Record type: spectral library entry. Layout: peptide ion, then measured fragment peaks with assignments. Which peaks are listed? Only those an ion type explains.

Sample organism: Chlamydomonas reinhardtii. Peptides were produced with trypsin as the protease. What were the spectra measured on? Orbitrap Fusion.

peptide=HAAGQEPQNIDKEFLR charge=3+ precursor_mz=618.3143
(209.103,100) b2
(630.340,85) y10 2+
(594.262,78) b6
(822.920,70) y14 2+
(233.165,49) int FL-CO
(807.437,47) y6
(110.071,46) immonium H
(858.942,37) y15 2+ isotope
(564.314,32) y4
(120.081,32) immonium F
(226.118,29) int PQ
(181.108,27) a2
(1034.564,27) y8
(858.439,25) y15 2+
(261.159,24) int FL
(390.202,23) int EFL
(692.409,21) y5
(1259.675,20) y10
(175.119,19) y1
(465.220,19) b5
(920.520,19) y7
(435.271,18) y3
(787.902,17) y13 2+ isotope
(819.374,15) b8
(787.401,14) y13 2+
(566.269,13) a6
Certainty: 99%

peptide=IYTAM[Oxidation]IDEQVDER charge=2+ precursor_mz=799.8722
(890.384,100) y7
(1003.465,91) y8
(249.159,89) a2
(304.161,87) y2
(136.076,65) immonium Y
(277.154,51) b2
(1258.583,49) y11-CH4SO
(775.355,49) y6
(1157.540,37) y10-CH4SO
(1322.589,35) y11
(1150.498,29) y9
(175.118,29) y1
(419.188,26) y3
(378.201,25) b3
(1221.538,25) y10
(646.314,24) y5
(360.190,19) b3-H2O
(320.127,18) int TAM[Oxidation]
(431.229,10) b4-H2O
(575.756,8) y9 2+
(757.344,7) y6-H2O
(629.285,7) y5-NH3
(265.120,7) int YT
(219.080,7) int AM[Oxidation]
(578.259,6) b5-H2O
(483.191,6) int YTAM[Oxidation]
(518.258,6) y4
(402.164,6) y3-NH3
Certainty: 99%

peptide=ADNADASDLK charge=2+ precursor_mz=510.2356
(648.321,100) y6
(833.400,60) y8
(533.293,59) y5
(159.076,52) a2
(719.357,50) y7
(187.071,44) b2
(260.197,44) y2
(470.151,42) b5-NH3
(301.114,41) b3
(462.256,37) y4
(948.422,27) y9
(147.113,25) y1
(931.405,24) y9-NH3
Certainty: 99%

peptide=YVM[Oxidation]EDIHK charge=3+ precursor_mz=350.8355
(136.076,100) immonium Y
(110.071,26) immonium H
(235.144,18) a2
(284.172,16) y2
(147.113,9) y1
(129.102,9) y1-H2O
(266.161,8) y2-H2O
(362.685,8) y6-CH4SO 2+
(130.086,7) y1-NH3
(251.150,7) int IH
(199.131,6) y3 2+
(512.282,6) y4
(277.085,6) int M[Oxidation]E
(724.363,6) y6-CH4SO
(394.684,5) y6 2+
(392.112,5) int M[Oxidation]ED
(641.325,5) y5
(623.315,3) y5-H2O
(397.256,3) y3
(788.361,3) y6
(412.219,3) y7-CH4SO 2+
(223.155,3) int IH-CO
(263.139,3) b2
(444.219,2) y7 2+
Certainty: 99%

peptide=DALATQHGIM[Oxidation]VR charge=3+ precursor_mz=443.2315
(159.076,100) a2
(591.328,47) y5
(187.071,44) b2
(364.697,42) y6 2+
(527.329,38) y5-CH4SO
(728.386,37) y6
(664.387,33) y6-CH4SO
(157.133,32) int AL-CO
(514.769,30) y9 2+
(110.072,27) immonium H
(332.697,21) y6-CH4SO 2+
(479.250,21) y8 2+
(101.071,18) immonium Q
(175.119,17) y1
(185.128,17) int AL
(482.770,16) y9-CH4SO 2+
(571.311,15) y10 2+
(420.216,12) y7-NH3 2+
(505.762,10) y9-H2O 2+
(539.314,9) y10-CH4SO 2+
(230.113,8) int TQ
(300.156,8) b3
(792.443,7) y7-CH4SO
(447.250,6) y8-CH4SO 2+
(534.307,6) y4
(357.224,5) y3-CH4SO
(274.188,5) y2
Certainty: 99%